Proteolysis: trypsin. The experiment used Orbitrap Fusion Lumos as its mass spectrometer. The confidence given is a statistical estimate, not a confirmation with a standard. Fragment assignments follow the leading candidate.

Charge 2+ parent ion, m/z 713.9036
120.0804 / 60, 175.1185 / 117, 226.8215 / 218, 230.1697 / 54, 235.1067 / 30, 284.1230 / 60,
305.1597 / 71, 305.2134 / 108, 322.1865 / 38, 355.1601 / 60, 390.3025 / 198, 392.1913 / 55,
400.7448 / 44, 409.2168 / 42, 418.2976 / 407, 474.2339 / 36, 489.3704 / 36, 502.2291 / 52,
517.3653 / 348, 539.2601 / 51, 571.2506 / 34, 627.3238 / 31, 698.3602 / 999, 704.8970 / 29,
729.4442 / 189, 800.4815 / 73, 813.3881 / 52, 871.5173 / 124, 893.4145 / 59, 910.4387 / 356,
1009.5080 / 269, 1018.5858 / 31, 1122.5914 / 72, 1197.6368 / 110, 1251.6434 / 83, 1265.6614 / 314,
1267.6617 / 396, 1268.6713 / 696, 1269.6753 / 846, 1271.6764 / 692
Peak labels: 120.08 [imm F], 175.12 [y1+], 235.11 [internal FS], 284.12 [internal PDA], 305.16 [y2-NH3+], 305.21 [intact tag], 322.19 [y2+], 355.16 [internal PDAA], 390.30 [a1+], 392.19 [y3-NH3+], 409.22 [y3+], 418.30 [b1+], 489.37 [a2+], 502.23 [internal PDAAF], 517.37 [b2+], 539.26 [y4-NH3+], 627.32 [y5+], 698.36 [y6+], 704.90 [precursor-H2O++], 729.44 [b4+], 800.48 [b5+], 813.39 [y7+], 871.52 [b6+], 893.41 [y8-NH3+], 910.44 [y8+], 1009.51 [y9+], 1018.59 [b7+]
Top hit: (+304.21)-IVPDAAFSFR (prob. 70%) or (+304.21)-LVPDAAFSFR (prob. 25%)
The I/L forms fit the peaks equally well.
Measured neutral mass: 1425.793 Da